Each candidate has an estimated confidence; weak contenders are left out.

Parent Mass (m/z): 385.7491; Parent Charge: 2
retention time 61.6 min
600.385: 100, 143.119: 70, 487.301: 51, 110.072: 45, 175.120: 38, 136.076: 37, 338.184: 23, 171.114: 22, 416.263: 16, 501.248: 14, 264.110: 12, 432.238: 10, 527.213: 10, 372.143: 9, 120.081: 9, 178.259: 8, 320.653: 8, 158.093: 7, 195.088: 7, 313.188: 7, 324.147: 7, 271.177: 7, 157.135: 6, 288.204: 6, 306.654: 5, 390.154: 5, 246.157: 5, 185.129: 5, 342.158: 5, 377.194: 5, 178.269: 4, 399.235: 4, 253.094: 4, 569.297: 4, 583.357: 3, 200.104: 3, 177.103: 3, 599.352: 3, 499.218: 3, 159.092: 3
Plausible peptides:
#1 AVLAQLR, probable
#2 AVIAQLR, unlikely
Modified residues: none | Calculated monoisotopic mass: 769.4810 Da | Mass error: +3.4 ppm | Share of listed intensity explained: 58% | Bonds covered: 5 of 6 | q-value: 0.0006 | Order taken from the database: A1-V2
Ions assigned, assuming the first:
175.120 → y1
288.204 → y2
416.263 → y3
487.301 → y4
600.385 → y5
171.114 → b2
158.093 → y1-NH3
271.177 → y2-NH3
399.235 → y3-NH3
583.357 → y5-NH3
143.119 → a2
157.135 → internal LA-CO
185.129 → internal LA
200.104 → internal AQ
313.188 → internal LAQ

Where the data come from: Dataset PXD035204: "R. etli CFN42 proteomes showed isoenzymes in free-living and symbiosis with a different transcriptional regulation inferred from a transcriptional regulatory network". Sample source (organism): Rhizobium etli CFN 42. Experimental condition: strain: CFN42; material: bacteroids from root nodules; setting: symbiosis with Phaseolus vulgaris; time: 18 days post-inoculation. Proteolysis: trypsin. Which instrument and fragmentation? LTQ and HCD.